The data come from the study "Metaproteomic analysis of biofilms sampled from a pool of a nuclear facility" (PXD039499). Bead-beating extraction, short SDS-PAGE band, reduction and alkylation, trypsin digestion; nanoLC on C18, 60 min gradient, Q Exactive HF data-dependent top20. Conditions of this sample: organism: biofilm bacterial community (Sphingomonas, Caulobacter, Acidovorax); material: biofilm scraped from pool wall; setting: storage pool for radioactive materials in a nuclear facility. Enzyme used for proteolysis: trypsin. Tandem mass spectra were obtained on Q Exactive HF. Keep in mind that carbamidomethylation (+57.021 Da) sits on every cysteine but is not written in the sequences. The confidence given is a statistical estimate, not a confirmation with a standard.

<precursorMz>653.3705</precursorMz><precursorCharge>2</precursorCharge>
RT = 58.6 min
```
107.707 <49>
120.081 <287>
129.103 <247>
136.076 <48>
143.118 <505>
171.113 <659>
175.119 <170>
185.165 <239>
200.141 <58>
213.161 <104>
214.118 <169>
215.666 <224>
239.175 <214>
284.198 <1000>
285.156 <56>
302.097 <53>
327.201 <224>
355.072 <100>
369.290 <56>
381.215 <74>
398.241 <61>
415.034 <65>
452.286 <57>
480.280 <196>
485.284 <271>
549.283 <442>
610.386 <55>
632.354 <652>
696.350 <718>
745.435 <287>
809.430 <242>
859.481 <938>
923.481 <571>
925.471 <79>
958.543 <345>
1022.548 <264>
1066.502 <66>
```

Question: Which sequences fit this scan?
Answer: GILVNIFGGIM(ox)R (confidence 0.99)

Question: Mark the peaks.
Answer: imm F = 120.08 | a2 = 143.12 | b2 = 171.11 | y1 = 175.12 | int LV-CO = 185.17 | int LV = 213.16 | int VN = 214.12 | b3 = 284.20 | int LVN = 327.20 | b5-NH3 = 480.28 | y5-CH4SO = 485.28 | y5 = 549.28 | b6 = 610.39 | y6-CH4SO = 632.35 | y6 = 696.35 | y7-CH4SO = 745.44 | y7 = 809.43 | y8-CH4SO = 859.48 | y8 = 923.48 | y9-CH4SO = 958.54 | y9 = 1022.55

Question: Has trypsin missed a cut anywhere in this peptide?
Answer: Zero missed sites.

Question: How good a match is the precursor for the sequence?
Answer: Error in ppm: -0.8 (calculated m/z 653.3710).

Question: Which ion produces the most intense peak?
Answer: m/z: 284.198 | Ion: b3 | Description: the first 3 residues (GIL), charge 1+

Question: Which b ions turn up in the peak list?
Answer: b2, b3 and b6.